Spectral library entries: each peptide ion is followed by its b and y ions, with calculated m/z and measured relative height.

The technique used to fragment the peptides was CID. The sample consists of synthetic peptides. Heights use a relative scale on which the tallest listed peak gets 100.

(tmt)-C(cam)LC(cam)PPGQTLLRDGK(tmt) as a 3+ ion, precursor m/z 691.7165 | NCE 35
376.276 , 19 y1
390.201 , 29 b1
433.297 , 54 y2
465.800 , 2 y6^2
503.285 , 21 b2
516.324 , 4 y7^2
548.324 , 25 y3
580.353 , 4 y8^2
608.864 , 10 y9^2
657.391 , 29 y10^2
663.316 , 83 b3
704.425 , 4 y4
705.917 , 100 y11^2
760.368 , 4 b4
763.413 , 12 b11^2
785.932 , 56 y12^2
817.509 , 4 y5
820.926 , 58 b12^2
842.474 , 48 y13^2
849.437 , 12 b13^2
857.421 , 21 b5
914.443 , 13 b6
930.593 , 4 y6
1031.641 , 2 y7
1042.501 , 4 b7
1143.549 , 4 b8
1216.721 , 2 y9
1256.633 , 6 b9
1313.774 , 4 y10
1410.827 , 8 y11

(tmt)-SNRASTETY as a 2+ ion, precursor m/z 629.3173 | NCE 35
182.081 , 3 y1
283.129 , 12 y2
317.202 , 4 b1
329.695 , 4 b4^2
373.211 , 6 b5^2
423.735 , 8 b6^2
431.245 , 4 b2
471.220 , 5 y8^2
488.256 , 100 b7^2
513.219 , 1 y4
538.780 , 92 b8^2
587.346 , 7 b3
600.251 , 4 y5
658.383 , 2 b4
745.415 , 3 b5
827.389 , 2 y7
846.463 , 3 b6
941.432 , 5 y8
975.506 , 13 b7
1076.553 , 3 b8

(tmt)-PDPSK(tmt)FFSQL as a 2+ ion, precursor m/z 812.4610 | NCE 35
442.250 , 81 b2
492.300 , 2 b5^2
565.834 , 6 b6^2
591.840 , 1 y8^2
626.335 , 2 b4
639.368 , 11 b7^2
682.884 , 8 b8^2
746.914 , 30 b9^2
983.593 , 1 b5
998.587 , 2 y6
1182.672 , 100 y8
1297.699 , 1 y9

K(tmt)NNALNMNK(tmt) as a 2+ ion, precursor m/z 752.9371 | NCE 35
329.198 , 2 b4^2
368.205 , 2 y4^2
376.276 , 100 y1
385.740 , 3 b5^2
442.761 , 1 b6^2
460.265 , 1 y6^2
472.308 , 9 b2
490.319 , 7 y2
508.281 , 4 b7^2
565.303 , 10 b8^2
574.308 , 3 y8^2
586.351 , 7 b3
621.359 , 5 y3
657.388 , 15 b4
735.402 , 51 y4
848.486 , 2 y5
884.515 , 2 b6
919.523 , 5 y6
1015.556 , 11 b7
1033.566 , 8 y7
1129.599 , 61 b8
1147.609 , 5 y8

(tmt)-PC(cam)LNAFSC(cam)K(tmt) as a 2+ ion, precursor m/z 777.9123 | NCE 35
376.276 , 38 y1
385.707 , 2 y4^2
487.254 , 42 b2
534.789 , 2 y7^2
536.306 , 30 y2
600.338 , 30 b3
614.804 , 7 y8^2
623.338 , 74 y3
714.381 , 100 b4
770.407 , 39 y4
785.418 , 31 b5
841.444 , 57 y5
932.486 , 59 b6
955.487 , 85 y6
1019.518 , 24 b7
1068.571 , 31 y7
1179.549 , 15 b8
1228.602 , 17 y8

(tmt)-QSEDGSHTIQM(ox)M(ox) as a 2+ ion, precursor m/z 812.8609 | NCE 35
313.089 , 22 y2
358.229 , 4 b1
441.147 , 22 y3
485.725 , 4 b7^2
526.213 , 4 y9^2
536.249 , 9 b8^2
554.231 , 13 y4
574.303 , 13 b3
592.791 , 13 b9^2
655.279 , 17 y5
656.820 , 100 b10^2
689.330 , 74 b4
730.338 , 87 b11^2
746.352 , 22 b5
792.338 , 13 y6
833.384 , 17 b6
936.391 , 30 y8
970.443 , 35 b7
1051.418 , 9 y9
1071.490 , 22 b8
1184.574 , 70 b9
1312.633 , 35 b10

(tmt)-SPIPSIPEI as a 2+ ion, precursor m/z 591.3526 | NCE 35
358.197 , 76 y3
527.339 , 12 b3
655.366 , 10 y6
824.508 , 100 b6

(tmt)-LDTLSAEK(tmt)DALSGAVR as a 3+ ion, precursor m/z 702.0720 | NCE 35
301.685 , 2 y6^2
343.254 , 9 b1
345.224 , 2 y3
402.246 , 4 y4
458.281 , 38 b2
489.278 , 9 y5
559.329 , 9 b3
573.346 , 30 y9^2
602.362 , 8 y6
637.867 , 8 y10^2
658.895 , 17 b8^2
672.413 , 12 b4
673.399 , 89 y7
716.408 , 100 b9^2
751.927 , 21 b10^2
759.445 , 6 b5
773.444 , 8 y13^2
788.426 , 9 y8
808.469 , 22 b11^2
823.967 , 71 y14^2
830.482 , 5 b6
851.985 , 10 b12^2
880.496 , 19 b13^2
881.481 , 34 y15^2
916.014 , 44 b14^2
959.525 , 15 b7
965.549 , 42 b15^2
1145.684 , 2 y9
1274.727 , 6 y10
1432.796 , 1 y12

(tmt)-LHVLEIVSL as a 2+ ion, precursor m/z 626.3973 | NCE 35
455.274 , 11 y8^2
467.800 , 67 b6^2
480.313 , 10 b2
517.334 , 100 b7^2
560.850 , 43 b8^2
579.382 , 14 b3
673.413 , 1 y6
692.466 , 16 b4
821.508 , 33 b5
934.592 , 34 b6
1033.661 , 14 b7

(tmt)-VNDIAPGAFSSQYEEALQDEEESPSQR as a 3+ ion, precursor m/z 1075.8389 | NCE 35
443.282 , 2 b2
487.262 , 40 y4
558.308 , 16 b3
574.294 , 43 y5
671.393 , 33 b4
703.337 , 13 y6
742.430 , 100 b5
759.339 , 1 y13^2
823.861 , 1 y14^2
832.380 , 15 y7
839.482 , 2 b6
896.504 , 2 b7
905.392 , 3 y15^2
961.422 , 10 y8
967.541 , 17 b8
969.422 , 4 y16^2
1012.938 , 6 y17^2
1056.454 , 1 y18^2
1076.449 , 3 y9
1114.609 , 16 b9
1129.988 , 1 y19^2
1201.641 , 6 b10
1204.508 , 16 y10
1242.543 , 13 y22^2
1278.062 , 5 y23^2
1288.673 , 4 b11
1317.592 , 11 y11
1388.629 , 6 y12
1416.732 , 8 b12
1517.671 , 3 y13
1579.795 , 5 b13
1646.714 , 1 y14
1708.838 , 3 b14
1837.881 , 3 b15
1908.918 , 3 b16

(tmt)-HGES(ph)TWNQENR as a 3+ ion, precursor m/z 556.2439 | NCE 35
175.119 , 11 y1
184.118 , 2 b1^2
209.606 , 2 y3^2
212.629 , 1 b2^2
273.635 , 5 y4^2
277.150 , 15 b3^2
289.162 , 19 y2
330.657 , 10 y5^2
360.649 , 5 b4^2
367.229 , 14 b1
411.173 , 8 b5^2
418.204 , 29 y3
423.696 , 16 y6^2
424.251 , 14 b2
474.220 , 17 y7^2
504.213 , 39 b6^2
546.263 , 100 y4
561.234 , 5 b7^2
622.241 , 11 y9^2
625.264 , 19 b8^2
650.751 , 9 y10^2
660.306 , 76 y5
689.785 , 27 b9^2
720.292 , 4 b4
746.806 , 19 b10^2
821.339 , 7 b5
846.385 , 13 y6
947.433 , 5 y7
1007.419 , 3 b6
1114.431 , 2 y8

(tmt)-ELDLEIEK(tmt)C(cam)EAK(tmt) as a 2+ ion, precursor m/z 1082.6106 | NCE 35
359.213 , 9 b1
376.276 , 7 y1
447.313 , 17 y2
472.297 , 9 b2
576.355 , 6 y3
587.324 , 65 b3
611.847 , 1 y6^2
668.389 , 8 y7^2
700.408 , 15 b4
714.921 , 4 b8^2
732.910 , 3 y8^2
736.386 , 19 y4
789.452 , 100 y9^2
794.936 , 3 b9^2
829.450 , 43 b5
846.966 , 10 y10^2
859.458 , 17 b10^2
894.976 , 12 b11^2
903.508 , 38 y11^2
942.535 , 16 b6
1071.577 , 16 b7
1093.644 , 35 y5
1222.687 , 27 y6
1335.771 , 33 y7
1428.835 , 19 b8
1464.813 , 18 y8
1577.897 , 66 y9
1588.866 , 3 b9
1692.924 , 15 y10
1717.908 , 26 b10
1788.945 , 16 b11
1806.008 , 12 y11

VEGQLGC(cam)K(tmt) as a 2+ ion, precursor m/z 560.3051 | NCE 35
229.118 , 11 b2
286.140 , 3 b3
353.710 , 6 y4^2
376.276 , 29 y1
414.198 , 15 b4
417.739 , 4 y5^2
446.250 , 42 y6^2
510.771 , 16 y7^2
527.282 , 30 b5
536.306 , 27 y2
584.304 , 5 b6
593.328 , 100 y3
706.412 , 45 y4
744.334 , 6 b7
834.471 , 2 y5
891.492 , 12 y6

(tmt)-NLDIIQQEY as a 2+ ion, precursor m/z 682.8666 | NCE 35
311.124 , 9 y2
439.182 , 22 y3
457.297 , 9 b2
567.241 , 34 y4
572.324 , 37 b3
685.408 , 3 b4
793.409 , 3 y6
798.492 , 100 b5
926.551 , 72 b6
1054.609 , 34 b7